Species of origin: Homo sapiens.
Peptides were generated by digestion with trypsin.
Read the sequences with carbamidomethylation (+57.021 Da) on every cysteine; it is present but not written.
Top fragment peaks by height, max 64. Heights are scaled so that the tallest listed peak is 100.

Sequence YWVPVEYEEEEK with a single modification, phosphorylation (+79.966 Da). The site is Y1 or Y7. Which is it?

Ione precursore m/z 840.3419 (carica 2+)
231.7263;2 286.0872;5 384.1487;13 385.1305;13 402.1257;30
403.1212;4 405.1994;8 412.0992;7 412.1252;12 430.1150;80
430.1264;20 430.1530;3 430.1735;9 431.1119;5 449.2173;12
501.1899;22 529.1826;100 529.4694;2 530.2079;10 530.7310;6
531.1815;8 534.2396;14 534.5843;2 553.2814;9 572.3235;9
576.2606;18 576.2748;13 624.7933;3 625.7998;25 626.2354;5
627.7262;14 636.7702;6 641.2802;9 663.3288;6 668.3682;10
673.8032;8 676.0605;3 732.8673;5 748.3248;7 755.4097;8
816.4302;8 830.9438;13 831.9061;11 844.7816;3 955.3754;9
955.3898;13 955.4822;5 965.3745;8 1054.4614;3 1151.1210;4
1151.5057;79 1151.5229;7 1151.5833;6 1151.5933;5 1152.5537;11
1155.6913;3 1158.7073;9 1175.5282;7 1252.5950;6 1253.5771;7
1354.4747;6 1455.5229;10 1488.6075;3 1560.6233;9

What is seen for b2 at 430.1150, b3 at 529.1826 and y9 at 1151.5057 fits Y1 and does not fit Y7. The modification sits at Y1, so the peptide is Y[+79.9663]WVPVEYEEEEK.

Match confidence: highly likely
Peak identities: 405.1994 [y3]; 534.2396 [y4]; 955.3898 [y7]; 1054.4614 [y8]; 1151.5057 [y9]; 576.2606 [y9²⁺]; 625.7998 [y10²⁺]; 430.1150 [b2]; 529.1826 [b3]; 626.2354 [b4]; 412.0992 [b2-H2O]; 402.1257 [a2]; 501.1899 [a3]